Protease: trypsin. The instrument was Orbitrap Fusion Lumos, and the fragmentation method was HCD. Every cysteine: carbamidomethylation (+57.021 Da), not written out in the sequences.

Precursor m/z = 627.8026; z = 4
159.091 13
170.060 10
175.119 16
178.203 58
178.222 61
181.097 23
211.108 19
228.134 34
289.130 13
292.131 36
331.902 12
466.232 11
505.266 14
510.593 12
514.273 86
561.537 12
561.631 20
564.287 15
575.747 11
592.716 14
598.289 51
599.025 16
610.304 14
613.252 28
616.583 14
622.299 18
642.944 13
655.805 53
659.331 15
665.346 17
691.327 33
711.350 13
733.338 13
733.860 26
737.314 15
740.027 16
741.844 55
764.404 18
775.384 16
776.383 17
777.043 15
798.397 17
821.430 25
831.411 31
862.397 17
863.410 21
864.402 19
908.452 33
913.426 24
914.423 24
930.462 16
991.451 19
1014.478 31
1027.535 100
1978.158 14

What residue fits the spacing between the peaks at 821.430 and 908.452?
Spacing 87.022 -> serine (S), residue mass 87.032.

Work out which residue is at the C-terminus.
That is lysine (K).

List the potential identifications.
YQCKLGYITADGETSGSITCRK
Probability: 99%

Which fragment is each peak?
741.844 y_14^2
655.805 y_12^2
598.289 y_11^2
292.131 b_2
908.452 y_8
691.327 y_13^2
1014.478 b_19-H2O^2
821.430 y_7
914.423 b_7 iso1
913.426 b_7
764.404 y_6
798.397 y_15^2
564.287 y_4
505.266 y_9^2
733.338 b_6-NH3